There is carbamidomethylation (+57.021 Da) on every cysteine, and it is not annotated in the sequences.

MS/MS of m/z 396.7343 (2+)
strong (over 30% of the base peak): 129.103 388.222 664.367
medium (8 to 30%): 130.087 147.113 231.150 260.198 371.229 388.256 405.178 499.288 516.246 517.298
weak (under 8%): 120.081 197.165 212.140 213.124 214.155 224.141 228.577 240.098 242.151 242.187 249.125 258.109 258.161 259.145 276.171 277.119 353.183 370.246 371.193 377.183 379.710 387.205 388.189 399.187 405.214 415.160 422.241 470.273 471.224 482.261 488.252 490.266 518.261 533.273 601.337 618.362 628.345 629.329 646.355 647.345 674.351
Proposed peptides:
  KFEGALK - 70%
  another sequence or form - 30%
Labelled peaks: y1 +K (147.113), y2 +L (260.198), y4 +GA (388.256), y5 +E (517.298), y6 +F (664.367), b2 +KF (276.171), b3 +E (405.214), b5 +GA (533.273), b6 +L (646.355), y1-H2O (129.103), y1-NH3 (130.087), y2-H2O (242.187), y4-H2O (370.246), y4-NH3 (371.229), y5-H2O (499.288), y6-NH3 (647.345), b2-H2O (258.161), b2-NH3 (259.145), b3-H2O (387.205), b3-NH3 (388.189), b5-NH3 (516.246), b6-H2O (628.345), b6-NH3 (629.329), a6 (618.362), precursor-NH3++ (388.222), int(EGA-H2O) (240.098), int(GAL) (242.151), int(FE-CO) (249.125), int(EGA) (258.109), int(FE) (277.119), int(EGAL) (371.193), int(FEGA) (405.178), F immonium (120.081)

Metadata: Organism(s): Homo sapiens. The study characterises the protein content of stress granules in a neural human cell model carrying wild-type FUS or the ALS-linked FUS P525L mutant. Stress granules induced by arsenite were immunoprecipitated through GFP-tagged G3BP1, with beads-only controls, in triplicate. Sample conditions: material: stress granule immunoprecipitate; genotype: FUS wild type; treatment: anti-GFP pull-down (GFP-G3BP1); stress: sodium arsenite 0.5 mM. Peptides were generated by digestion with trypsin. Peptides were fragmented with HCD and the spectra were recorded on Orbitrap Exploris 480.